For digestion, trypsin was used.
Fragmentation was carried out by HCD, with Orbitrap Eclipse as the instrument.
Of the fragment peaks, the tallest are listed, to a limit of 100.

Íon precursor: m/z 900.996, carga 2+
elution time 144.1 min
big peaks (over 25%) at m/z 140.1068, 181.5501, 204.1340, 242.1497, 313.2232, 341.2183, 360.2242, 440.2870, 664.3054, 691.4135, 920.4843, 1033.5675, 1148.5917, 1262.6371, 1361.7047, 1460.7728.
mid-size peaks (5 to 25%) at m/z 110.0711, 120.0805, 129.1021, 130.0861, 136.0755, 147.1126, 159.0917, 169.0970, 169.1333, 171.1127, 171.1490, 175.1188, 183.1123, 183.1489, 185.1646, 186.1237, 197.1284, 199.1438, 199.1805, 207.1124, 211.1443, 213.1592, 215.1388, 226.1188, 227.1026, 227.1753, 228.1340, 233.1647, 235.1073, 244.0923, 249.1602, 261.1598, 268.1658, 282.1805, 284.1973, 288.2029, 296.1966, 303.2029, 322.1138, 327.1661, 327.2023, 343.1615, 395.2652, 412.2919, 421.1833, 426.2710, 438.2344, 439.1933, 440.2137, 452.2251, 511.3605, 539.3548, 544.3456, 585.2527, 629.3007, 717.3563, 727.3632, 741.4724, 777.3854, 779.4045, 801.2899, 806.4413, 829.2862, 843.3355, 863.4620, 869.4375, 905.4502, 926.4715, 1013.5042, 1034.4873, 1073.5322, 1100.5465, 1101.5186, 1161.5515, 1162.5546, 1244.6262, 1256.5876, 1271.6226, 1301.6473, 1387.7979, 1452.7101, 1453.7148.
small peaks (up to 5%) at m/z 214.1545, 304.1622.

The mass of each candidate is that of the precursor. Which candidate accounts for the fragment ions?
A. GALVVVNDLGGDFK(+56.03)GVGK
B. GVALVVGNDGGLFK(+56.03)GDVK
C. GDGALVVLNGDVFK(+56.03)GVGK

(A)

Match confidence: probable
Peak labels: 120.0805 imm F | 129.1021 y1-H2O | 130.0861 y1-NH3 | 147.1126 y1 | 171.1127 internal LG | 171.1490 internal VV-CO | 185.1646 internal LV-CO | 186.1237 y2-H2O | 199.1438 internal VV | 204.1340 y2 | 213.1592 internal LV | 214.1545 a3 | 228.1340 internal LGG | 242.1497 b3 | 284.1973 internal ALV | 303.2029 y3 | 313.2232 a4 | 341.2183 b4 | 343.1615 internal NDL | 360.2242 y4 | 412.2919 a5 | 440.2870 b5 | 511.3605 a6 | 539.3548 b6 | 544.3456 y5 | 691.4135 y6 | 806.4413 y7 | 863.4620 y8 | 920.4843 y9 | 1033.5675 y10 | 1148.5917 y11 | 1244.6262 y12-H2O | 1262.6371 y12 | 1361.7047 y13 | 1460.7728 y14